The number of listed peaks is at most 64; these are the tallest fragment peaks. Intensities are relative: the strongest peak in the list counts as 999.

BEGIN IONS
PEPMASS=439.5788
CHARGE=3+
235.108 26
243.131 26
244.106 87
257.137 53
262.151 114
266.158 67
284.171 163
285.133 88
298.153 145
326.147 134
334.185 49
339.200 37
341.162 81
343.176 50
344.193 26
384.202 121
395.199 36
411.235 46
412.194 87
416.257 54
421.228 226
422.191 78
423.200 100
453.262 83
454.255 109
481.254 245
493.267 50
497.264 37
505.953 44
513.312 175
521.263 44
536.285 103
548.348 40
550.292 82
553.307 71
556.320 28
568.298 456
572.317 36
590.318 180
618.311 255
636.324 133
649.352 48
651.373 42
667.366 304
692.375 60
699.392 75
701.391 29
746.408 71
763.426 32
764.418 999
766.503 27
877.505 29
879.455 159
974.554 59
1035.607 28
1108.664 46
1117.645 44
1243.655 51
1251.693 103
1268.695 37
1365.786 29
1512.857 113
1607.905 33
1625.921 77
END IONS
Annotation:
b2: 244.11
y2-H2O: 266.16
y2: 284.17
y5++: 334.19
b3: 343.18
internal PVF: 344.19
internal VFH: 384.20
y3: 421.23
internal FHH: 422.19
internal PVFH: 481.25
internal VFHH: 521.26
b5: 553.31
y4: 568.30
internal PVFHH: 618.31
y5: 667.37
y6: 764.42
y7: 877.51
y8: 974.55
Top hit: WGVPIPVFHHK
Estimated confidence: 99%
PTMs: none
Chemical formula: C66H93N17O12
Monoisotopic mass: 1315.7190 Da
Explained intensity: 51%
Bond coverage: 8 of 10
From protein: Isoleucine--tRNA ligase, mitochondrial (Iars2, Q8BIJ6)
Protein positions: 528-538
Protein's organism: Mus musculus
Termini: one end was not made by the enzyme

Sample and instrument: Species: Mus musculus. Recorded for this sample: treatment: proximity-dependent biotinylation of Lima1 interactors; extract: anti-biotin antibody enrichment of biotinylated peptides. Digest: trypsin. Acquired on timsTOF Pro. Note that fragments of known charge are reported as if singly charged.